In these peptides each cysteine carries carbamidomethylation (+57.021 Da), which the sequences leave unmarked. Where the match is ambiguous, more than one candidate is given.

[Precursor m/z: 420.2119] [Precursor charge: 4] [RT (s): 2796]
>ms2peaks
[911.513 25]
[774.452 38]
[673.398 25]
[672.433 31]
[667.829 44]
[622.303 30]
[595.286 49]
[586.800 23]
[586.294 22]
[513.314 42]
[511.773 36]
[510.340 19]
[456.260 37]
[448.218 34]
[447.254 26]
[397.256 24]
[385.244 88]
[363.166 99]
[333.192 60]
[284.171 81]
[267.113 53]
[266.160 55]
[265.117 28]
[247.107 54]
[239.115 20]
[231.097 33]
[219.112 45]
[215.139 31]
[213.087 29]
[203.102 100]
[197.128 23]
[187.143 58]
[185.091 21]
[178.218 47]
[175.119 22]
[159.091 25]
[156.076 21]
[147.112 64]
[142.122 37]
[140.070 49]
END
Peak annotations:
147.112	y1 +K
284.171	y2 +H
397.256	y3 +I
510.340	y4 +L
673.398	y5 +Y
774.452	y6 +T
911.513	y7 +H
456.260	y7(2+)
586.294	y9(2+) +ME
667.829	y10(2+) +Y
215.139	b2 +LT
266.160	y2-H2O
447.254	y7-H2O(2+)
511.773	y8-H2O(2+)
197.128	b2-H2O
187.143	a2
586.800	y9(2+) iso1
Ranking:
  LTEYMEHTYLIHK (99%)
Modified residues: none
Elemental formula: C77H116N18O22S
Calculated mass: 1676.8232 Da
Intensity explained: 38%
From protein: Oxysterol-binding protein-related protein 1 (OSBPL1A, Q9BXW6)
Location: 580-592
Measured neutral mass: 1676.818 Da
Stretches of unproven order: L1-T2, M5-E6

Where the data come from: Sample: Homo sapiens. Sample conditions: material: retinal pigment epithelium, organelle-enriched fraction; clinical group: no AMD (Minnesota Grading System stage 1). Proteolysis: trypsin. The peptides were measured on Orbitrap Fusion Lumos.